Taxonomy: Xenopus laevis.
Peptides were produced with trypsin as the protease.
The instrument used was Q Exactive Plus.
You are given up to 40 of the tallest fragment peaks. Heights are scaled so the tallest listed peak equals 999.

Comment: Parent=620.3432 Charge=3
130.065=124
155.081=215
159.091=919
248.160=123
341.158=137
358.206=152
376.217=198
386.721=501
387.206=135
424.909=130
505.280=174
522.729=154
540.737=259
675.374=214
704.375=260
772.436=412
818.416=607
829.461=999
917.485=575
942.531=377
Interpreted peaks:
m/z 155.081: internal GP
m/z 159.091: imm. W
m/z 248.160: y2
m/z 341.158: internal GPW
m/z 358.206: y3-H2O
m/z 376.217: y3
m/z 386.721: y6++
m/z 505.280: b5
m/z 675.374: y5
m/z 704.375: b7
m/z 772.436: y6
m/z 818.416: b8
m/z 829.461: y7
m/z 917.485: b9
m/z 942.531: y8
What it could be: {"KSFAAQANVIGPWIQTK": 0.99}
Calculated mass: 1858.0101 Da
Intensity explained: 88%
Cleavages seen: 9 of 16
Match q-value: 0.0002
Residues whose order the peaks leave open: K1-A5, Q6-A7, W13-I14, T16-K17